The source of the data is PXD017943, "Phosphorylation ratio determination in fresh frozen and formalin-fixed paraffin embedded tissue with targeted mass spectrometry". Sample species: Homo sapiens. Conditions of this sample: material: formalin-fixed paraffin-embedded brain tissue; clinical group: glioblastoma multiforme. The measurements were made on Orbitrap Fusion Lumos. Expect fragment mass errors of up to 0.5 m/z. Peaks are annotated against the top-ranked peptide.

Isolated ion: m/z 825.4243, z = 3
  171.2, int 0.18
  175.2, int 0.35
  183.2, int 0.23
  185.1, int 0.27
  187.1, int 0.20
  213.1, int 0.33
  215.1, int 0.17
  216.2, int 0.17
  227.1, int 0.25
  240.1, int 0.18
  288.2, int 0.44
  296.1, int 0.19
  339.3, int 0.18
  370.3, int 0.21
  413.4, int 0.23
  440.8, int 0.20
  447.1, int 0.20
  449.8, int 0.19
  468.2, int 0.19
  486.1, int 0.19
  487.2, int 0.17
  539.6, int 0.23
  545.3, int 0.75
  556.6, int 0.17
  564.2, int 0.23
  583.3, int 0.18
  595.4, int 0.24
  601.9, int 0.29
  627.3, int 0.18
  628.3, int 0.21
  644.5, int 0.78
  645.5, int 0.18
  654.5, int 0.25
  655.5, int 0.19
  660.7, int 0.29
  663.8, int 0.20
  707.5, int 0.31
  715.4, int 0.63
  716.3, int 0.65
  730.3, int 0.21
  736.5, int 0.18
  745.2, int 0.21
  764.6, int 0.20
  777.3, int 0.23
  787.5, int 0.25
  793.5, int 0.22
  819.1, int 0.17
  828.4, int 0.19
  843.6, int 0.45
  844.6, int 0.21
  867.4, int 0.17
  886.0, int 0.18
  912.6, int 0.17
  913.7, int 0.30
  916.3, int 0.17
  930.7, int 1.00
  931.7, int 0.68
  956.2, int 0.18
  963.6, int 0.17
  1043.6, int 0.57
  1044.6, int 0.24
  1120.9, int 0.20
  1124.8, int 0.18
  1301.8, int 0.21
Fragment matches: 175.2 y1, 288.2 y2, 545.3 y4, 644.5 y5, 715.4 y6, 843.6 y7, 930.7 y8, 1043.6 y9, 213.1 b2, 486.1 b5, 583.3 b6, 654.5 b7, 716.3 b14^2, 912.6 y8-H2O, 339.3 b4-H2O, 468.2 b5-H2O, 707.5 b14-H2O^2, 867.4 b18-H3PO4^2, 185.1 a2, 645.5 y5+i, 844.6 y7+i, 931.7 y8+i, 1044.6 y9+i
Best candidate: VLGSEPAPVS[+79.9663]AETLLSQAVEQLR
Match probability: 0.65
Also possible: VLGSEPAPVSAET[+79.9663]LLSQAVEQLR - 0.30
Too few site-determining ions to place the modification firmly.
Protein match: Pleckstrin homology domain-containing family O member 2 (PLEKHO2, Q8TD55) | Precursor neutral mass: 2473.251 Da